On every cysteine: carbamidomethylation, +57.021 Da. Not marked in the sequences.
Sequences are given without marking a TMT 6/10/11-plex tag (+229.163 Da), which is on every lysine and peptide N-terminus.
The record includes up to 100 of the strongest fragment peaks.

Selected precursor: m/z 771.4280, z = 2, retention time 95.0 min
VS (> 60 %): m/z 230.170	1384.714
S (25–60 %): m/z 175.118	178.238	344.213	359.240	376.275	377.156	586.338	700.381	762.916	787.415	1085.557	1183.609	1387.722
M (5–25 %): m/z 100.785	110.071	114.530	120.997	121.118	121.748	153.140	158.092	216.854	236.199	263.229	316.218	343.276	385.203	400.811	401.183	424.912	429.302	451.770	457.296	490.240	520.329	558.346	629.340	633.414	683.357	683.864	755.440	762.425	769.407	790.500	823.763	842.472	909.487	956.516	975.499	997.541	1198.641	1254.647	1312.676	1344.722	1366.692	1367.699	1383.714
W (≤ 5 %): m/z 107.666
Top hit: NLENSPLGEALR
Match confidence: 0.99
Chemical formula: C63[13C]4H113N18[15N]O22
Theoretical neutral mass: 1540.8412 Da
Matched intensity: 51%
Bond coverage: 9 of 11
Protein: OCIA domain-containing protein 1 (OCIAD1, A0ABI7W5U7)
Position in protein: 160-171
Order not shown by the fragments: P6-L7, G8-E9
Marked peaks: y1-17 = 158.092; y1 = 175.118; intact tag = 230.170; a1 = 316.218; b1 = 344.213; y3 = 359.240; a2 = 429.302; b2 = 457.296; a3 = 558.346; b3 = 586.338; b4-17 = 683.357; b4 = 700.381; y7 = 755.440; precursor-18^2 = 762.425; precursor-17^2 = 762.916; b5-18 = 769.407; b5 = 787.415; y8 = 842.472; y9 = 956.516; b7 = 997.541; y10 = 1085.557; b9 = 1183.609; y11 = 1198.641; b10 = 1254.647

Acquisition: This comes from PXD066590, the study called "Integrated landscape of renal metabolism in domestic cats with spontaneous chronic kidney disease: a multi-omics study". The sample is from Felis catus. The sample: material: kidney medulla. Peptides were produced with trypsin as the protease. Acquisition was done on Orbitrap Fusion Lumos.